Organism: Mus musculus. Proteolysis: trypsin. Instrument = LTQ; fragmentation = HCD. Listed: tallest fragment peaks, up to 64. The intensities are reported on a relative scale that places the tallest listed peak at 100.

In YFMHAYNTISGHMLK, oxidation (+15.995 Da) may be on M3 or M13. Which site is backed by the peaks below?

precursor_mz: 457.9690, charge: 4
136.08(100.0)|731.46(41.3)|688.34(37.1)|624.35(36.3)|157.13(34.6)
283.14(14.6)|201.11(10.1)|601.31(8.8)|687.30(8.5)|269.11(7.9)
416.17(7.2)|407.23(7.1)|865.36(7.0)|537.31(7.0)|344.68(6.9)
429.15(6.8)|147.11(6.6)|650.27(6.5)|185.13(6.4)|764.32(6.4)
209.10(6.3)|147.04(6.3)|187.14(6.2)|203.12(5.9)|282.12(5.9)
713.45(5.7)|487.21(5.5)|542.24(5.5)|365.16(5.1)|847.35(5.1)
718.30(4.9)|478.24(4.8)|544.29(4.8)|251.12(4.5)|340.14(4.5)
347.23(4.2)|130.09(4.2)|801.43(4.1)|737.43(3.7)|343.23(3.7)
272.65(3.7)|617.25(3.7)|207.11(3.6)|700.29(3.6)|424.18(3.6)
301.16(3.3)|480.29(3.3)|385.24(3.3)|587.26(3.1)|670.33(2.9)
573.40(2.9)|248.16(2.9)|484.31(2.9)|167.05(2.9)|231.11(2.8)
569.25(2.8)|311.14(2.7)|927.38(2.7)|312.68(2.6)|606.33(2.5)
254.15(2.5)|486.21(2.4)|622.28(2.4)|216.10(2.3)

Checked against y3 at 407.23, y5 at 601.31 and y6 at 688.34: M13 fits, no fit for M3. The modification lies on M13, hence YFMHAYNTISGHM(+15.99)LK.

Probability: 99%
Fragment matches: 130.09 (y1-NH3); 136.08 (imm(Y)); 147.11 (y1); 209.10 (internal-HA); 216.10 (internal-NT); 269.11 (internal-MH); 272.65 (y4++); 282.12 (internal-SGH); 283.14 (a2); 301.16 (y5++); 311.14 (b2); 312.68 (y6-CH4SO++); 340.14 (internal-MHA); 343.23 (y3-CH4SO); 344.68 (y6++); 407.23 (y3); 416.17 (internal-FMH); 429.15 (internal-SGHM(+15.99)); 480.29 (y4-CH4SO); 486.21 (internal-HAYN); 487.21 (internal-FMHA); 537.31 (y5-CH4SO); 544.29 (y4); 601.31 (y5); 622.28 (a5); 624.35 (y6-CH4SO); 650.27 (b5); 670.33 (y6-H2O); 688.34 (y6); 737.43 (y7-CH4SO); 801.43 (y7); 927.38 (b7)